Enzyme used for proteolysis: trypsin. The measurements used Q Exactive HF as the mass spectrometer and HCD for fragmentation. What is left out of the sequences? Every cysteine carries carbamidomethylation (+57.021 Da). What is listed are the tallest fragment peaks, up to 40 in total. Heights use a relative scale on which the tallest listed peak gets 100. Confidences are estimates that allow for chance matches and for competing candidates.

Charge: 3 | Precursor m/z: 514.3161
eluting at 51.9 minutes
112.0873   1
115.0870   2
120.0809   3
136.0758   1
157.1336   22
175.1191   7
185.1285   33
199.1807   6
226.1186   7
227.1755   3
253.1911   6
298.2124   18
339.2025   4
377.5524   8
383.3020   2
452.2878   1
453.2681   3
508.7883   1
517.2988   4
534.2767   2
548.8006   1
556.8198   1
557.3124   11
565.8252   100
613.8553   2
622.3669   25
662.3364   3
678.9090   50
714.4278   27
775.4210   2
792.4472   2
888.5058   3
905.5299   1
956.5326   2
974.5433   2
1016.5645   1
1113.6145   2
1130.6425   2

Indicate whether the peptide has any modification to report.
No, there is none to report.

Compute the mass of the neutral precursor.
Multiplying (m/z − 1.00728) by 3 gives a neutral mass of 1539.926 Da.

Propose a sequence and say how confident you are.
#1 LALLPQLLQGYRR (prob. 0.99)

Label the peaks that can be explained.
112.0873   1 immonium R-17
115.0870   2 ?
120.0809   3 ?
136.0758   1 immonium Y
157.1336   22 a2
175.1191   7 y1
185.1285   33 b2
199.1807   6 internal LL-28
226.1186   7 internal PQ
227.1755   3 internal LL
253.1911   6 ?
298.2124   18 b3
339.2025   4 internal LPQ
377.5524   8 ?
383.3020   2 ?
452.2878   1 internal LLPQ
453.2681   3 y7^2
508.7883   1 y8-17^2
517.2988   4 y8^2
534.2767   2 y4-17
548.8006   1 ?
556.8198   1 ?
557.3124   11 y9-17^2
565.8252   100 y9^2
613.8553   2 y10-17^2
622.3669   25 y10^2
662.3364   3 y5-17
678.9090   50 y11^2
714.4278   27 y12^2
775.4210   2 y6-17
792.4472   2 y6
888.5058   3 y7-17
905.5299   1 y7
956.5326   2 ?
974.5433   2 ?
1016.5645   1 y8-17
1113.6145   2 y9-17
1130.6425   2 y9